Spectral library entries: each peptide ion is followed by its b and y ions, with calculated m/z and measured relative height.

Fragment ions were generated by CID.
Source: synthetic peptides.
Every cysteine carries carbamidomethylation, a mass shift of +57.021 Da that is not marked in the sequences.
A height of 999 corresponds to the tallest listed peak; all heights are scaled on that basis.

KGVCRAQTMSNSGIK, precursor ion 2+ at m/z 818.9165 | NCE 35
260.1969	20	y2
317.2183	40	y3
404.2504	70	y4
445.2228	10	b4
516.7575	20	b9^2
518.2933	60	y5
518.7582	10	y10^2
560.2735	30	b10^2
601.3239	60	b5
605.3253	200	y6
617.2950	50	b11^2
660.8110	50	b12^2
672.3610	140	b6
676.8241	70	y12^2
689.3217	300	b13^2
726.3583	20	y13^2
736.3658	250	y7
745.8638	769	b14^2
754.8690	999	y14^2
800.4196	320	b7
837.4135	80	y8
901.4672	30	b8
965.4720	40	y9
1032.5077	180	b9
1036.5092	130	y10
1119.5398	50	b10
1192.6102	50	y11
1233.5826	150	b11
1320.6147	50	b12
1352.6410	30	y12
1377.6362	50	b13
1490.7202	90	b14
1508.7308	40	y14

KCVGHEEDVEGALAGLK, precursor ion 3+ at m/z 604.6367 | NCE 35
260.1969	30	y2
289.1329	20	b2
291.6445	70	b5^2
317.2183	100	y3
356.1658	150	b6^2
388.2013	140	b3
420.6871	220	b7^2
429.2582	40	y9^2
445.2228	30	b4
478.2005	739	b8^2
501.3395	140	y5
527.7347	549	b9^2
572.3766	110	y6
582.2817	220	b5
592.2560	470	b10^2
620.7668	100	b11^2
629.3981	949	y7
656.2853	120	b12^2
684.3437	70	y13^2
711.3243	50	b6
712.8274	300	b13^2
748.3459	100	b14^2
758.4407	999	y8
762.3887	180	y15^2
776.8566	150	b15^2
833.3987	340	b16^2
840.3669	40	b7
842.4040	999	y16^2
857.5091	310	y9
955.3938	90	b8
972.5360	240	y10
1054.4623	40	b9
1101.5786	110	y11
1230.6212	40	y12

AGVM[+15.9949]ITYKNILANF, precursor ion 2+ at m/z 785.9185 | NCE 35
280.1292	120	y2
351.1663	100	y3
375.1697	50	b4
464.2504	90	y4
488.2537	100	b5
497.7549	10	b9^2
554.2970	80	b10^2
577.3344	20	y5
589.3014	130	b6
610.8390	210	b11^2
646.3575	170	b12^2
672.3550	90	y11^2
691.3774	50	y6
703.3790	999	b13^2
721.8892	40	y12^2
750.4000	40	y13^2
752.3647	140	b7
819.4723	90	y7
880.4597	50	b8
982.5356	100	y8
994.5026	40	b9
1083.5834	170	y9
1107.5867	330	b10
1196.6674	50	y10
1220.6708	460	b11
1291.7079	480	b12

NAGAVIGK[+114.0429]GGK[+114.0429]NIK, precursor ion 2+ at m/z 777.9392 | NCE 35
243.1088	70	b3
314.1459	180	b4
374.2398	30	y3
413.2143	180	b5
470.2540	30	b10^2
515.2936	30	y8^2
526.2984	100	b6
571.8356	30	y9^2
583.3198	50	b7
591.3229	30	b11^2
616.3777	80	y4
621.3699	170	y10^2
648.3444	40	b12^2
656.8884	80	y11^2
673.3992	140	y5
685.3992	350	y12^2
704.8864	200	b13^2
720.9177	609	y13^2
730.4206	589	y6
825.4577	220	b8
882.4792	30	b9
972.5585	220	y7
1029.5800	999	y8
1142.6641	450	y9
1181.6385	80	b11
1241.7324	150	y10
1295.6815	70	b12
1369.7910	10	y12
1408.7655	30	b13

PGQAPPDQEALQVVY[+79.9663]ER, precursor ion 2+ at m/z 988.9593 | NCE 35
283.1401	20	b3
354.1772	60	b4
451.2299	20	b5
547.1912	160	y3
548.2827	10	b6
646.2596	160	y4
663.3097	130	b7
745.3280	130	y5
763.8480	40	y12^2
791.3682	30	b8
812.3743	999	y13^2
847.8929	70	y14^2
873.3866	20	y6
920.4108	60	b9
940.4329	80	y16^2
1057.5078	110	y8
1104.5320	60	b11
1186.5504	50	y9
1232.5906	70	b12
1314.6090	40	y10
1331.6591	100	b13
1429.6359	40	y11
1430.7274	120	b14
1526.6887	100	y12
1623.7415	300	y13
1673.7571	10	b15
1694.7786	30	y14
1802.7997	30	b16